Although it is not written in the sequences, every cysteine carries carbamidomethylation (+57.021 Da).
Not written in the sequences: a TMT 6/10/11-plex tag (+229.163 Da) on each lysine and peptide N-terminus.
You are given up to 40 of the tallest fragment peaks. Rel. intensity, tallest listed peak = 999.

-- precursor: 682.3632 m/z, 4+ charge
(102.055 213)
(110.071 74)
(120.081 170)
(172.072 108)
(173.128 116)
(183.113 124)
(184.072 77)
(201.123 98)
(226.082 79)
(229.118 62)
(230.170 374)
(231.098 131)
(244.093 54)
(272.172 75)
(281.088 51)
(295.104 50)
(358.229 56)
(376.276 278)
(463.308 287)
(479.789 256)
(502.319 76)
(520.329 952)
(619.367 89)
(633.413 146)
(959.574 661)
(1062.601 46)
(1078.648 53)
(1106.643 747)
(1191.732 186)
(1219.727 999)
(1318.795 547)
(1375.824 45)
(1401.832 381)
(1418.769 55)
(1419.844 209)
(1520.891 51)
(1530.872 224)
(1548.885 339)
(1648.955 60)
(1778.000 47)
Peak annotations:
230.17: intact tag
102.06: immonium E
120.08: immonium F
619.37: y5
272.17: y2
110.07: immonium H
358.23: b1
1418.77: b8
1062.60: b5
Top candidate: QMSEKLNELADQDFPLHPR
Estimated confidence: probable, 90%
Species: Homo sapiens
Neutral mass: 2725.424 Da
Order not fixed by the main ion series: M2-K5, L6-E8, L9-F14, P15-H17, P18-R19

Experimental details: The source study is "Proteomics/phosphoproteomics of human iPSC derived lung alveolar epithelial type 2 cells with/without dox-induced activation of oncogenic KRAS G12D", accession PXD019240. Sample from Homo sapiens. Recorded for this sample: strain: iPSC line with NKX2-1 GFP and SFTPC tdTomato reporters; material: iPSC-derived alveolar epithelial type 2 cells; genotype: doxycycline-inducible KRAS G12D in AAVS1; extract: whole proteome; tmt mix: doxycycline vs vehicle. Protein digestion was performed with trypsin. Which instrument? Q Exactive HF-X. Peaks come from MaxQuant's processed lists, in which most multiply charged fragments are given as 1+.